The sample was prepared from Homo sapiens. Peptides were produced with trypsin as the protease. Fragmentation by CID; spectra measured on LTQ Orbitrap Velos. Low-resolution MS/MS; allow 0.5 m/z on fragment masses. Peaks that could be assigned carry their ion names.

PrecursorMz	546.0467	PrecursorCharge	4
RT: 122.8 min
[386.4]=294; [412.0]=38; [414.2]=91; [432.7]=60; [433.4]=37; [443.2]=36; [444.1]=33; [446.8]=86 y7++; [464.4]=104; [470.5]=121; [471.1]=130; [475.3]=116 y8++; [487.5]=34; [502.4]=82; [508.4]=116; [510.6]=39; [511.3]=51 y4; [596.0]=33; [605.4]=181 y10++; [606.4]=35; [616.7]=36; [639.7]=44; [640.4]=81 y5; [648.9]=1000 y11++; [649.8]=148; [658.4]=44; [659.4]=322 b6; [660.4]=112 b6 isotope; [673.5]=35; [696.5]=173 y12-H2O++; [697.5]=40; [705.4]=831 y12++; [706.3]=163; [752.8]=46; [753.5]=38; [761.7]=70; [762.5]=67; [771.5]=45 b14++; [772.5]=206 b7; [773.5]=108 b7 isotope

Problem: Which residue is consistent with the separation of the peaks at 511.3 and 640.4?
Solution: Measured gap 129.1 versus residue mass 129.0: a match to glutamate (E).

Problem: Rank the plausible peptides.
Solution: K(+4)NIVSLLLSM(ox)LGHDEDNTR(+6)
Estimated confidence: secure

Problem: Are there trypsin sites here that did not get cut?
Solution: The peptide contains none.

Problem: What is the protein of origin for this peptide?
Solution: Stalled ribosome sensor GCN1 (GCN1, Q92616), residues 2425 to 2443.